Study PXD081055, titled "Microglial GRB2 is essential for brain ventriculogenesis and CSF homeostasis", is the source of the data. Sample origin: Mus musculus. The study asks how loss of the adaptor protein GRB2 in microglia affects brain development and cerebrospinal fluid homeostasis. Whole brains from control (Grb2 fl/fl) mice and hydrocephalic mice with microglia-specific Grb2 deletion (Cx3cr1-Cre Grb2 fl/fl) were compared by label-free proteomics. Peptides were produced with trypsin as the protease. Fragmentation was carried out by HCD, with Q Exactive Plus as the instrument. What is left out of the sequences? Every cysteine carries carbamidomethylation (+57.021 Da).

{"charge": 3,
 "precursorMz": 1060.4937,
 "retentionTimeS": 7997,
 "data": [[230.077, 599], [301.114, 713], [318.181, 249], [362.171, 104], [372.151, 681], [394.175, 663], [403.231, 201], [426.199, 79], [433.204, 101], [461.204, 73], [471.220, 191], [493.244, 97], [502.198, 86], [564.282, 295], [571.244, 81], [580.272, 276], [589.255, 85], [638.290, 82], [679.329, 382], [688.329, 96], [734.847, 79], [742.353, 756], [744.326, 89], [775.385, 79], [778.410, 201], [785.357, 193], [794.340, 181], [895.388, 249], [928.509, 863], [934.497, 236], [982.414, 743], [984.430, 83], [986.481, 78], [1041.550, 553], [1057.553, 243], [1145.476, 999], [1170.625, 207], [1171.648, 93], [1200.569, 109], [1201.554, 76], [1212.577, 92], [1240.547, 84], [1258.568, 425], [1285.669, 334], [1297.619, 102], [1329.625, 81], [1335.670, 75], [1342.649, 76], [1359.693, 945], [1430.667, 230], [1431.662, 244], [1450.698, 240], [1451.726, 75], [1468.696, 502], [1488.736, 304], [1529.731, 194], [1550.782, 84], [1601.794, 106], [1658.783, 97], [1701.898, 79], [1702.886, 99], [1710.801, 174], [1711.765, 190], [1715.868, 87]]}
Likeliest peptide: DNAAVDGISLHLQ[Deamidated]DTCPLLYSTDDAVCSK [tentative] or DNAAVDGISLHLQDTCPLLYSTDDAVCSK selected as M+1 [speculative]
Protein match: Nuclear pore complex protein Nup155 (Nup155, Q99P88)
Protein's organism: Mus musculus
Fragment annotation for the leading candidate: 230.077: b2 | 301.114: b3 | 372.151: b4 | 394.175: y3 | 471.220: b5 | 493.244: y4 | 564.282: y5 | 734.847: y13(2+) | 794.340: y7 | 895.388: y8 | 982.414: y9 | 1145.476: y10 | 1212.577: y21(2+) | 1240.547: y11-H2O | 1258.568: y11 | 1297.619: y23(2+) | 1335.670: b13 | 1431.662: y26-NH3(2+) | 1450.698: b14 | 1468.696: y13 | 1711.765: b16